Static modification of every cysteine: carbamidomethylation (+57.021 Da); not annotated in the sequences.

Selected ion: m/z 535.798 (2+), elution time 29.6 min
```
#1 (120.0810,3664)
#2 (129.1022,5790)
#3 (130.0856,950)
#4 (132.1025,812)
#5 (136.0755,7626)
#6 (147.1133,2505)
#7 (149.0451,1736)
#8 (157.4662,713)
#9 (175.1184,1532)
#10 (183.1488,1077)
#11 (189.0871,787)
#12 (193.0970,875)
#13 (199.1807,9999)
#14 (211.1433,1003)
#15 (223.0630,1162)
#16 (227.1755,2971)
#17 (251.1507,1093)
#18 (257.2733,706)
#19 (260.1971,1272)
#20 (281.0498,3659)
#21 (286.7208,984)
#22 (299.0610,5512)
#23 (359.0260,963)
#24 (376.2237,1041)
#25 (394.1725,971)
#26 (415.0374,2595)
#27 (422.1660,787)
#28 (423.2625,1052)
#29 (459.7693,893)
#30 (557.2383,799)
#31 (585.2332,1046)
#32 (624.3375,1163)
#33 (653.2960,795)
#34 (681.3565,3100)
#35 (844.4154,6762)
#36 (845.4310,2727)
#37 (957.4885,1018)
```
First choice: LLYGSNYLK (99%)
Modified residues: none
Elemental formula: C51H79N11O14
Explained intensity: 55%
Bond coverage: 7 of 8
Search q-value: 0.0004
Measured neutral mass: 1069.581 Da
Residues whose order the peaks leave open: S5-N6
Assigned peaks: 129.1022 [y1-H2O]; 130.0856 [y1-NH3]; 136.0755 [imm. Y]; 147.1133 [y1]; 199.1807 [a2]; 227.1755 [b2]; 260.1971 [y2]; 422.1660 [internal YGSN]; 423.2625 [y3]; 624.3375 [y5]; 681.3565 [y6]; 844.4154 [y7]; 957.4885 [y8]

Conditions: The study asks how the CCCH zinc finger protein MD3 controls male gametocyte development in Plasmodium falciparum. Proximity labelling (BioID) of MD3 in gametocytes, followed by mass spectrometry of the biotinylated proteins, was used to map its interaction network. Recorded for this sample: organism: Plasmodium falciparum. Digestion enzyme: trypsin. Fragmentation was carried out by HCD.